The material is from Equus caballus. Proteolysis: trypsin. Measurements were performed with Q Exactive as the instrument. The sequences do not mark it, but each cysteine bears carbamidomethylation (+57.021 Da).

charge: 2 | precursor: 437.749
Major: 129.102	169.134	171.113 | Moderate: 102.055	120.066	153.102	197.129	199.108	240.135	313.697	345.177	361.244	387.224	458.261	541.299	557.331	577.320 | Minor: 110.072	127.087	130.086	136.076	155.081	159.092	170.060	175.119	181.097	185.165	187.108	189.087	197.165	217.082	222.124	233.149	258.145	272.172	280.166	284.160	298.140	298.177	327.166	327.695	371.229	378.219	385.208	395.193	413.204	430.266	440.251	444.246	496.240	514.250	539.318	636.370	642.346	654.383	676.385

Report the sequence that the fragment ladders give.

The neutral mass is 873.483 Da for the 2+ precursor at m/z 437.749.

The y ladder begins at 19.018 (water plus a proton) and is read from the C-terminus:
y1 120.066: +101.048 = T
y2 233.149: +113.083 = L/I
y3 361.244: +128.095 = K
y5 577.320: +216.076 = perhaps D + T, or E + S (order unknown)
y6 676.385: +99.065 = V
Spacing between the final y ion and MH+: 198.11 = perhaps P + T (order unknown)

The b series is read from the N-terminus and starts from a proton (1.007):
b2 199.108: +198.101 = perhaps P + T (order unknown)
b3 298.177: +99.069 = V
b4 385.208: +87.031 = S
b5 514.250: +129.042 = E
b6 642.346: +128.096 = K
Final b -> MH+ less water: 214.13 = perhaps L/I + T (order unknown)

Putting the steps together: [gap 198.101]VSEKLT. This is not a full sequence. Mass does not tell L from I, so L stands for either.

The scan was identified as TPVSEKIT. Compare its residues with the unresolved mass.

Gap 198.101 -> TP (198.100)
Calculated mass 873.481 Da; observed 873.483 Da.

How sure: 0.99
Assignments: y1-H2O at 102.06 | y1 at 120.07 | a2 at 171.11 | b2-H2O at 181.10 | b2 at 199.11 | y2 at 233.15 | b3-H2O at 280.17 | internal-PVS at 284.16 | b3 at 298.18 | internal-SEK-H2O at 327.17 | internal-SEK at 345.18 | y3 at 361.24 | internal-EKI at 371.23 | b7^2 at 378.22 | b4 at 385.21 | y7^2 at 387.22 | internal-PVSE at 413.20 | internal-VSEK at 444.25 | internal-SEKI at 458.26 | b5-H2O at 496.24 | b5 at 514.25 | internal-PVSEK at 541.30 | y5 at 577.32 | b6 at 642.35 | internal-PVSEKI at 654.38 | y6 at 676.39